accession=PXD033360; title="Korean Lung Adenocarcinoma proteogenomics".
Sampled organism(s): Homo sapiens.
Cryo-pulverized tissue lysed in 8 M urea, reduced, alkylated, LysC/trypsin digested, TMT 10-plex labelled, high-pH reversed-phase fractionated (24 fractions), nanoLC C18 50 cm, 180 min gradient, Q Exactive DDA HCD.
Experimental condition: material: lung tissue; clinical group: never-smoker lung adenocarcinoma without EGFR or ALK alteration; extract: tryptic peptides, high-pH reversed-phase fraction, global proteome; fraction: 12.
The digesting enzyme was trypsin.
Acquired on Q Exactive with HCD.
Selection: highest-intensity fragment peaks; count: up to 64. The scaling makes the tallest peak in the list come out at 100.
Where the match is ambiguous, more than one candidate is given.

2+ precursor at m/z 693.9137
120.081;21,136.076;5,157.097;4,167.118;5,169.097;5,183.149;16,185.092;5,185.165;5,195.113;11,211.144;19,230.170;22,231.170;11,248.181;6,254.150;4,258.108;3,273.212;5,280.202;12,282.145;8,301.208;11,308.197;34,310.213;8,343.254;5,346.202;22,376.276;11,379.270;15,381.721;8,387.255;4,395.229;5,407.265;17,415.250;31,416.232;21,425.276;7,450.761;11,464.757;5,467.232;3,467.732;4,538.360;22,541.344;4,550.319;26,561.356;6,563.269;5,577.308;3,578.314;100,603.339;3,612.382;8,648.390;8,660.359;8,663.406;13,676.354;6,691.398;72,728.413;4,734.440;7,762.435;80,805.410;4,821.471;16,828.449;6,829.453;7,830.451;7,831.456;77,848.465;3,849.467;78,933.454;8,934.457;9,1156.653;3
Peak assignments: 231.170 [y2 +VI]; 538.360 [y5 +PPL]; 301.208 [b1 +[+229.1629]-A]; 415.250 [b2 +N]; 578.314 [b3 +Y]; 691.398 [b4 +L]; 762.435 [b5 +A]; 849.467 [b6 +S]; 1156.653 [b9 +PPL]; 831.456 [b6-H2O]; 273.212 [a1]; 387.255 [a2]; 550.319 [a3]; 663.406 [a4]; 734.440 [a5]; 821.471 [a6]; 157.097 [internal-SP-CO]; 167.118 [internal-PP-CO]; 183.149 [internal-PL-CO]; 185.092 [internal-SP]; 195.113 [internal-PP]; 211.144 [internal-PL]; 282.145 [internal-SPP]; 308.197 [internal-PPL]; 310.213 [internal-PLV]; 395.229 [internal-SPPL]; 407.265 [internal-PPLV]; 136.076 [imm(Y)]; 230.170 [whole tag]
Top hit: [+229.1629]-ANYLASPPLVI
P(correct): 0.99
Modifications: a TMT 6/10/11-plex tag on the N-terminus | Formula: C63[13C]4H108N13[15N]O17 | Calculated mass: 1385.8121 Da | Share of listed intensity explained: 73% | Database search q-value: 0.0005 | Taxon: Homo sapiens | Observed mass: 1385.813 Da | Stretches of unproven order: P7-L9, V10-I11